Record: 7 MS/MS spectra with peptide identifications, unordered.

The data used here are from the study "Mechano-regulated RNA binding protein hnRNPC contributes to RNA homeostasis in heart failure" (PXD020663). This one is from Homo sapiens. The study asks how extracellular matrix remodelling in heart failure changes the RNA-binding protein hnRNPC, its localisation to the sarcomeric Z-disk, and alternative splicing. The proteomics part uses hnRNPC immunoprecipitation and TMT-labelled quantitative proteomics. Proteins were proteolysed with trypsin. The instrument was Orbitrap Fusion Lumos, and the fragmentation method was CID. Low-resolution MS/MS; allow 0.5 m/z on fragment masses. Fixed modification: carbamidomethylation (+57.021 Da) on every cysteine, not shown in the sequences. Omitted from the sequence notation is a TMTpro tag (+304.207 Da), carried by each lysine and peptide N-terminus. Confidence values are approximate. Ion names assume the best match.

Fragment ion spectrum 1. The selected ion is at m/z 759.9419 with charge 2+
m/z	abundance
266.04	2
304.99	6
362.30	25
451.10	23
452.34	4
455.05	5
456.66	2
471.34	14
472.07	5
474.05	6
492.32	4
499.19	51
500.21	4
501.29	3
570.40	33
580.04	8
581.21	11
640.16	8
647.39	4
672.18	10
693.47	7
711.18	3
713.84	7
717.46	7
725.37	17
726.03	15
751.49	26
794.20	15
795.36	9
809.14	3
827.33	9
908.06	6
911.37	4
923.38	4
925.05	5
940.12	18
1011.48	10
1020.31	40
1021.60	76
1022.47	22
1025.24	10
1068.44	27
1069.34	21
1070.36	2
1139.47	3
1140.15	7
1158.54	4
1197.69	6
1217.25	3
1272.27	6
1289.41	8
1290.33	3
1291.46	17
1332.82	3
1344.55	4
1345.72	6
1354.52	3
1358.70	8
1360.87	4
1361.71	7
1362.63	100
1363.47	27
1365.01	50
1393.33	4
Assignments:
451.10: y1
580.04: y2
693.47: y3
794.20: y4
923.38: y5
1020.31: y6
362.30: b1
499.19: b2
725.37: b4
1068.44: b7
1139.47: y7-H2O
570.40: y7-H2O(2+)
471.34: a2
911.37: a6
500.21: b2 iso1
795.36: y4 iso1
1069.34: b7 iso1
Possible identities:
- GHPETLEK	99%
Cleavages seen: 7 of 7; Measured neutral mass: 1517.869 Da

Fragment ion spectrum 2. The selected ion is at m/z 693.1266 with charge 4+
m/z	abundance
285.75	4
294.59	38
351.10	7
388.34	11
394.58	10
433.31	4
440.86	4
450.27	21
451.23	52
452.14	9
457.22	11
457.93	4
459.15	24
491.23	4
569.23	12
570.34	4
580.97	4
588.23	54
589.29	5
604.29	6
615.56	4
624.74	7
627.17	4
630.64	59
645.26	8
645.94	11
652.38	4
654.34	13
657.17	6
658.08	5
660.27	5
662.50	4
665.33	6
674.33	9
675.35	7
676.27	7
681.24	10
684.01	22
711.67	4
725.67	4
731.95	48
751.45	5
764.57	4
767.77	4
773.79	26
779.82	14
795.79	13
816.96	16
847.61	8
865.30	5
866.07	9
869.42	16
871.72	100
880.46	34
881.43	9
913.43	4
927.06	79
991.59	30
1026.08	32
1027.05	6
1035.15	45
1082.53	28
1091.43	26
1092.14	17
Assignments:
451.23: y1
588.23: y2
294.59: y2(2+)
459.15: y5(2+)
654.34: y8(2+)
816.96: y11(2+)
630.64: y13(3+)
491.23: b1
604.29: b2
751.45: b3
880.46: b4
569.23: b6(2+)
674.33: b8(2+)
731.95: b9(2+)
795.79: b10(2+)
869.42: b11(2+)
927.06: b12(2+)
991.59: b13(2+)
1035.15: b14(2+)
1091.43: b15(2+)
773.79: b16(3+)
433.31: y1-H2O
1026.08: b14-H2O(2+)
1082.53: b15-H2O(2+)
452.14: y1 iso1
589.29: y2 iso1
881.43: b4 iso1
Possible identities:
- WLFETRPIDQFDESIHK	99%
Cleavages seen: 14 of 16; Measured neutral mass: 2768.477 Da

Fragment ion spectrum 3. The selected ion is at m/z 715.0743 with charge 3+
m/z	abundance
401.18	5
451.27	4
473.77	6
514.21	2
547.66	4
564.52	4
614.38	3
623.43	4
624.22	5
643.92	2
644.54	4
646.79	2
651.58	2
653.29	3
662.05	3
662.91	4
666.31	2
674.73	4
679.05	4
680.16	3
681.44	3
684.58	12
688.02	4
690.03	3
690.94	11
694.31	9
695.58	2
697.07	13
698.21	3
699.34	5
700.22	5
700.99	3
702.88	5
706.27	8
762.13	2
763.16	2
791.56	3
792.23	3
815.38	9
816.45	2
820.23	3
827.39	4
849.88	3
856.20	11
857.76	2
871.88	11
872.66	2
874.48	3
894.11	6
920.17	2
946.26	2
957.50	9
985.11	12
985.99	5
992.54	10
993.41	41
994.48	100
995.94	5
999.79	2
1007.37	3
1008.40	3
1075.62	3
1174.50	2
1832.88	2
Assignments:
401.18: y3
514.21: y4
473.77: y5(2+)
1075.62: y6
644.54: y8(2+)
856.20: b4
815.38: b8(2+)
871.88: b9(2+)
985.11: b11(2+)
699.34: a3
Possible identities:
- CYVEIVEKLPER	90%
Cleavages seen: 6 of 11; Measured neutral mass: 2142.201 Da

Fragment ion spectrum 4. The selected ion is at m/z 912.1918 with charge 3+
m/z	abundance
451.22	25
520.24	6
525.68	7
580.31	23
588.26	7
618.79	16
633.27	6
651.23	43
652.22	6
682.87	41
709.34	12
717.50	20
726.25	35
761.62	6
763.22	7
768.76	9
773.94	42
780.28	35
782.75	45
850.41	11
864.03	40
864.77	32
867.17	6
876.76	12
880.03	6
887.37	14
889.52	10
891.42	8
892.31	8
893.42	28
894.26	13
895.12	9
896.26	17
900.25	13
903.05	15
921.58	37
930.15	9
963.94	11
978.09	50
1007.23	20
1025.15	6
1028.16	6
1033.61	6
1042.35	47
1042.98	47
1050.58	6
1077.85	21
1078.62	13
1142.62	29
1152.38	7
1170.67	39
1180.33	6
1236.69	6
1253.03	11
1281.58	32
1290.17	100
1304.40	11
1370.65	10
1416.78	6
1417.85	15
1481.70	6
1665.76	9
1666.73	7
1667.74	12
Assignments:
451.22: y1
580.31: y2
651.23: y3
780.28: y4
893.42: y5
1007.23: y6
1170.67: y7
1370.65: y9
963.94: y13(2+)
1180.33: y14(2+)
1050.58: b4
525.68: b4(2+)
1236.69: b5
618.79: b5(2+)
682.87: b6(2+)
726.25: b7(2+)
782.75: b8(2+)
864.77: b9(2+)
921.58: b10(2+)
978.09: b11(2+)
1042.98: b12(2+)
1077.85: b13(2+)
1142.62: b14(2+)
763.22: y4-NH3
1481.70: y10-NH3
1667.74: y11-NH3
717.50: b7-H2O(2+)
773.94: b8-H2O(2+)
652.22: y3 iso1
894.26: y5 iso1
Possible identities:
- AKELWQSIYNLEAEK	99%
Cleavages seen: 13 of 14; Measured neutral mass: 2733.554 Da

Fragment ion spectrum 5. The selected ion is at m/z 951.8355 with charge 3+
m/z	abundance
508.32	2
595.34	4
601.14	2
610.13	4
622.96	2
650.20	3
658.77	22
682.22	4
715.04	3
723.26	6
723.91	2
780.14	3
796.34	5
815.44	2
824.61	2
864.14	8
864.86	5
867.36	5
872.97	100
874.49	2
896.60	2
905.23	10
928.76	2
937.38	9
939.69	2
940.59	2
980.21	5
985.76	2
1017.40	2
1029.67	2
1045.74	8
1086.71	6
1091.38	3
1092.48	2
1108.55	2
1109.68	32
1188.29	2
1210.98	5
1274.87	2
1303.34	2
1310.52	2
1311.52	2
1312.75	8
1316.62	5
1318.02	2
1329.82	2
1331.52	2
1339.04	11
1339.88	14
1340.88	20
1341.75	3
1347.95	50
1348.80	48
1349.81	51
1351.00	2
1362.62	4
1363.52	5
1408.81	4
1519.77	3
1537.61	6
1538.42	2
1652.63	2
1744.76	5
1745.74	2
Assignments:
508.32: y2
595.34: y3
682.22: y4
796.34: y5
867.36: y6
1109.68: y8
1408.81: y11
1537.61: y12
1652.63: y13
905.23: y14(2+)
1316.62: b8
658.77: b8(2+)
723.26: b9(2+)
815.44: b11(2+)
1744.76: b12
872.97: b12(2+)
937.38: b13(2+)
1086.71: b16(2+)
864.14: b12-H2O(2+)
1538.42: y12 iso1
1745.74: b12 iso1
Possible identities:
- RQAQQERDELADEIANSSGK	99%
Cleavages seen: 12 of 19; Measured neutral mass: 2852.485 Da

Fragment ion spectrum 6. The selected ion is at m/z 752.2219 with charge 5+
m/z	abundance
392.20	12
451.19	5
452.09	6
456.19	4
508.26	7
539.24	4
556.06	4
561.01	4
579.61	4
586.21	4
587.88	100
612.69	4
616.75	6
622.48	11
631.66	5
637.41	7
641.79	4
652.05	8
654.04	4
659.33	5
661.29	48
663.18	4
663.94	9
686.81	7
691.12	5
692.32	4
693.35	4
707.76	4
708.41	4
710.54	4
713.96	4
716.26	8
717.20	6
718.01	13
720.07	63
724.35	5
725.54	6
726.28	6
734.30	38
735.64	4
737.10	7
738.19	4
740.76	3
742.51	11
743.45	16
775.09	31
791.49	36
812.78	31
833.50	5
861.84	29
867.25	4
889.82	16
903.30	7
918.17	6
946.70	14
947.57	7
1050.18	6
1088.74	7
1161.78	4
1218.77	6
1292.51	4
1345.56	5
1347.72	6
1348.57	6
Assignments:
587.88: y5(2+)
661.29: y6(2+)
718.01: y7(2+)
791.49: y8(2+)
663.94: b9(2+)
889.82: b13(2+)
1088.74: b18(2+)
1218.77: b20(2+)
Possible identities:
- THTCPPCPAPELLGGPSVFLFPPKPK	99%
Cleavages seen: 6 of 25; Measured neutral mass: 3756.073 Da

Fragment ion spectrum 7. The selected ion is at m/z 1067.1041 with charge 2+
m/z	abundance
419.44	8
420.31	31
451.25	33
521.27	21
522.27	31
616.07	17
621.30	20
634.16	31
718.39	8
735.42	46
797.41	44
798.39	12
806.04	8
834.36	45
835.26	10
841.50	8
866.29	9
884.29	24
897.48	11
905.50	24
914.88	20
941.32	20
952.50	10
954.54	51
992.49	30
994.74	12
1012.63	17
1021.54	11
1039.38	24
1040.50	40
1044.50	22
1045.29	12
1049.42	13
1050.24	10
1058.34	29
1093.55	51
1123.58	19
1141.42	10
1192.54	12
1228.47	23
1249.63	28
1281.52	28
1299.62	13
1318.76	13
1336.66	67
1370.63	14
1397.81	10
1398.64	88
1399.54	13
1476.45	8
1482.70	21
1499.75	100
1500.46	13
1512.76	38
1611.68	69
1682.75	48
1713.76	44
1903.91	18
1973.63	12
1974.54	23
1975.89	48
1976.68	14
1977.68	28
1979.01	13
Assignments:
451.25: y1
522.27: y2
621.30: y3
735.42: y4
834.36: y5
905.50: y6
992.49: y7
1093.55: y8
1192.54: y9
1249.63: y10
1336.66: y11
1499.75: y12
1713.76: y14
420.31: b1
521.27: b2
634.16: b3
797.41: b4
884.29: b5
941.32: b6
1040.50: b7
1141.42: b8
1228.47: b9
1299.62: b10
1398.64: b11
1512.76: b12
1611.68: b13
1682.75: b14
718.39: y4-NH3
1318.76: y11-H2O
1482.70: y12-NH3
866.29: b5-H2O
1123.58: b8-H2O
1281.52: b10-H2O
1370.63: a11
1058.34: p-H2O(2+)
798.39: b4 iso1
835.26: y5 iso1
1399.54: b11 iso1
Possible identities:
- DTIYSGVTSAVNVAK	99%
Cleavages seen: 14 of 14; Measured neutral mass: 2132.194 Da